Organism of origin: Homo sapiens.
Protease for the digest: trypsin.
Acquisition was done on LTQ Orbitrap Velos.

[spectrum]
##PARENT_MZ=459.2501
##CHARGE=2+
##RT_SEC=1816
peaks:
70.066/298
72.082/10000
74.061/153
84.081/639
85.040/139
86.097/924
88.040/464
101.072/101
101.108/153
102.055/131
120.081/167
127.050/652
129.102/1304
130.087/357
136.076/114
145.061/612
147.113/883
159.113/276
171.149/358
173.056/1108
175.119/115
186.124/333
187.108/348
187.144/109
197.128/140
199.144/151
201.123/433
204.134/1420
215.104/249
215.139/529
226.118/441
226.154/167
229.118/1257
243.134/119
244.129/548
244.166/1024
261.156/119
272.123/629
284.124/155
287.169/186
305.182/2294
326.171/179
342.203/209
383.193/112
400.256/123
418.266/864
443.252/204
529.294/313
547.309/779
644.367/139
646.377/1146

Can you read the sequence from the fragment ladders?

The precursor appears at m/z 459.2501 with charge 2+; its neutral mass is 916.486 Da.

We read the y series from the C-terminus, starting from water plus a proton (19.018):
y1 147.113: +128.095 = K
y2 204.134: +57.021 = G
y3 305.182: +101.048 = T
y4 418.266: +113.084 = L/I
y5 547.309: +129.043 = E
y6 646.377: +99.068 = V
Intact peptide (MH+) less the final y ion: 271.12 = a gap, perhaps D + R

b series from the N-terminal end, starting value H+ (1.007):
b2 173.056: +172.049 = a gap, perhaps D + G
b3 272.123: +99.067 = V

From these steps alone: [172.049 Da]VVELTGK. Leu and Ile weigh the same, so both are written L.

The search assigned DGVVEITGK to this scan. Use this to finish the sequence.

172.049 Da is DG, whose residues add up to 172.048.
Whole peptide: calculated 916.487 Da, measured 916.486.

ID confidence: 0.99
Peaks accounted for:
m/z 72.082: immonium V
m/z 305.182: y(3)
m/z 204.134: y(2)
m/z 129.102: y(1)-H2O
m/z 229.118: internal VE
m/z 646.377: y(6)
m/z 173.056: b(2)
m/z 86.097: immonium L/I
m/z 147.113: y(1)
m/z 418.266: y(4)
m/z 547.309: y(5)
m/z 84.081: immonium K-NH3
m/z 272.123: b(3)
m/z 145.061: a(2)
m/z 244.129: a(3)
m/z 215.139: internal IT
m/z 88.040: a(1)
m/z 201.123: y(4)-NH3²⁺
m/z 171.149: internal VV-CO
m/z 130.087: y(1)-NH3
m/z 187.108: y(2)-NH3
m/z 186.124: y(2)-H2O
m/z 529.294: y(5)-H2O
m/z 342.203: internal VEI
m/z 443.252: internal VEIT
m/z 287.169: y(3)-H2O
m/z 101.108: immonium K
m/z 74.061: immonium T
m/z 199.144: internal VV
m/z 197.128: internal IT-H2O
m/z 102.055: immonium E
m/z 400.256: y(4)-H2O
m/z 243.134: internal EI
m/z 187.144: internal IT-CO